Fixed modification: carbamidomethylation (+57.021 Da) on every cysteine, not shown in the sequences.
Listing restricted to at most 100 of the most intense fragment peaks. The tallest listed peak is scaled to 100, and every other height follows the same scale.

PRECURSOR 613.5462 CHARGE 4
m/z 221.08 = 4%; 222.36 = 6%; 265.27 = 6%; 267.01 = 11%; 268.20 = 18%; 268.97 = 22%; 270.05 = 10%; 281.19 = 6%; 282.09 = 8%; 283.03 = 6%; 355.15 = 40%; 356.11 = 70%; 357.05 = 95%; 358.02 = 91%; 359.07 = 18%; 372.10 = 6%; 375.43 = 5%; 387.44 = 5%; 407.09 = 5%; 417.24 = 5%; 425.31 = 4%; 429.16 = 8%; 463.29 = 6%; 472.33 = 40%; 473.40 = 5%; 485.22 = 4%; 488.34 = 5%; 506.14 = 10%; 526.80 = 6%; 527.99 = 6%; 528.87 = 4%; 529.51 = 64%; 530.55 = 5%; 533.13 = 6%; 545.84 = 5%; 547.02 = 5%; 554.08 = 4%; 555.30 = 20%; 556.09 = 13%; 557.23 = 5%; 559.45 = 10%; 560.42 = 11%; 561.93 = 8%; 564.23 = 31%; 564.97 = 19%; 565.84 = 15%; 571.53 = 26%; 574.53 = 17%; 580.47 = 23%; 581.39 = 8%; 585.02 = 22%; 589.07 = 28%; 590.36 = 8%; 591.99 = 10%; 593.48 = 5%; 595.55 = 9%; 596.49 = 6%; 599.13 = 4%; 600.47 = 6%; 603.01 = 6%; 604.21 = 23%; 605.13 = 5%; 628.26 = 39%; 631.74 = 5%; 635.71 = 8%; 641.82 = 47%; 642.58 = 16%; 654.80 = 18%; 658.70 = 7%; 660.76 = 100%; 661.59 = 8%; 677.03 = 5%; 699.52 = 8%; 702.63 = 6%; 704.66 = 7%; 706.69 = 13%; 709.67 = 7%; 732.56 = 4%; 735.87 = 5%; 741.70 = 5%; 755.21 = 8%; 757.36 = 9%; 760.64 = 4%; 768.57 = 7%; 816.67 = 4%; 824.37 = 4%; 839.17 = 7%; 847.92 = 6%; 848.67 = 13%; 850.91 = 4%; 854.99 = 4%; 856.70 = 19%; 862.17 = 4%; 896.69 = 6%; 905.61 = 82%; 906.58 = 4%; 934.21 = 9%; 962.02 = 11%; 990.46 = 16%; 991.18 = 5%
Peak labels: [(356.11, "b_7-H3PO4^2"), (472.33, "y_4"), (473.40, "y_4 13C"), (529.51, "y_5"), (530.55, "y_5 13C"), (589.07, "p-H3PO4^4"), (604.21, "b_16^3"), (628.26, "b_18-H3PO4^3 or y_18-H2O^3"), (641.82, "b_17^3"), (660.76, "b_18^3 or b_19-H3PO4^3"), (706.69, "b_13-H3PO4^2 or y_13-NH3^2"), (755.21, "b_13^2"), (757.36, "y_7"), (856.70, "b_16-H3PO4^2"), (905.61, "b_16^2"), (962.02, "b_17^2"), (990.46, "b_18^2 or b_19-H3PO4^2")]
Sequence: DLS[+79.9663]RGEATLDRSQGQDLGPVTR 55% or DLSRGEAT[+79.9663]LDRSQGQDLGPVTR 40%
Positional isomers that this scan does not fully resolve.
Precursor neutral mass: 2450.156 Da

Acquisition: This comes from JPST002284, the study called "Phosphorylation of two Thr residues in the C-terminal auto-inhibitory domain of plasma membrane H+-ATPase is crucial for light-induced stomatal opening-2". The sample is from Arabidopsis thaliana. Experimental condition: material: guard cell protoplasts; extract: phosphopeptide enrichment (HAMMOC titania). The peptides result from digestion with trypsin. The instrument in this experiment was LTQ Orbitrap. Expect fragment mass errors of up to 0.5 m/z.